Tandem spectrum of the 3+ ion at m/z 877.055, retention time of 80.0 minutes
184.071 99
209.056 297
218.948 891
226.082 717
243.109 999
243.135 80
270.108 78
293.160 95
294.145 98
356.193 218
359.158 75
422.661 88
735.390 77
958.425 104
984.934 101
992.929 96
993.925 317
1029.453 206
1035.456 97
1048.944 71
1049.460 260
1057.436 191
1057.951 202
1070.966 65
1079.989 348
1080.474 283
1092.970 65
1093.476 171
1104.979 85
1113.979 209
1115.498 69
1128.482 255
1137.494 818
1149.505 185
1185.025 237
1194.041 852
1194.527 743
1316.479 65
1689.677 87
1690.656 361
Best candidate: NQIDTAALIEMLTGKGEEEEEEAA with a calcium ion in place of two protons (+37.947 Da) (unlocalised)
Assignment confidence: 40%
Measured neutral mass: 2628.143 Da
Identified fragments:
226.08 → b2-NH3
243.11 → b2
243.14 → internal-IE
356.19 → b3
359.16 → internal-DTAA
958.43 → y17++
984.93 → y18-H2O++
993.93 → y18++
1029.45 → y19++
1070.97 → y20-H2O++
1079.99 → y20++
1128.48 → y21-H2O++
1137.49 → y21++
1185.03 → y22-H2O++
1194.04 → y22++
1316.48 → y12
1689.68 → y15

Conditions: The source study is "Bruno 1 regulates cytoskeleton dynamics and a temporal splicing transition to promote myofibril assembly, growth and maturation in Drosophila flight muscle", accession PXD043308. Species of origin: Drosophila melanogaster. Conditions of this sample: material: flight muscle. Digestion enzyme: trypsin. Measured on Q Exactive HF (HCD).